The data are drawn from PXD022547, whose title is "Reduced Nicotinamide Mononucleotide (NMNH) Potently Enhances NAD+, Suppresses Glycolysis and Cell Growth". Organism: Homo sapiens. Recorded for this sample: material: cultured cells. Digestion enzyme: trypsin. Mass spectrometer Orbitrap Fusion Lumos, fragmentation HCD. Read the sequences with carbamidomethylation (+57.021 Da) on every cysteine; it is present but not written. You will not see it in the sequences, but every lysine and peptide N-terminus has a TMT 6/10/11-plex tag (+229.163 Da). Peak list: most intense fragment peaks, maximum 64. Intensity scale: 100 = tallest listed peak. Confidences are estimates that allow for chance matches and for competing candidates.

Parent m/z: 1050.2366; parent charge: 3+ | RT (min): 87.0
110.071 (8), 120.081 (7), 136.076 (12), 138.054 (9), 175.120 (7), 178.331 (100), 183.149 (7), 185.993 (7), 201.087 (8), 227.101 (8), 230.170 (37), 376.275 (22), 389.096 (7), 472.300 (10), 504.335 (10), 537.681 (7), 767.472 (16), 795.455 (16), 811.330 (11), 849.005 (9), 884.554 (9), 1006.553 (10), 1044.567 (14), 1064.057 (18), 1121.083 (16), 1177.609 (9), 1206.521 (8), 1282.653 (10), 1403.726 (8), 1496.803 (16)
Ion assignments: 376.28 (y_1 +K) | 504.34 (y_2 +Q) | 795.46 (y_4 +YQ) | 1282.65 (y_17++) | 1403.73 (y_19++ +EL) | 472.30 (b_2 +LE) | 884.55 (b_6) | 767.47 (b_9++ +YKE) | 849.01 (b_10++ +Y) | 1006.55 (b_13++ +AED) | 1064.06 (b_14++ +D) | 1121.08 (b_15++ +N) | 1177.61 (b_16++ +I) | 1044.57 (precursor-NH3+++) | 201.09 (AE internal) | 136.08 (imm(Y)) | 230.17 (whole tag)
Candidate: LELSVLYKEYAEDDNIYQQK
Certainty: high
Modified residues: only the fixed ones
Mass error: -2.2 ppm
Intensity explained: 54%
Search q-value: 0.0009
Taxon: Homo sapiens
Order not fixed by the main ion series: S4-L6, Y7-E9, A11-D13, Y17-Q18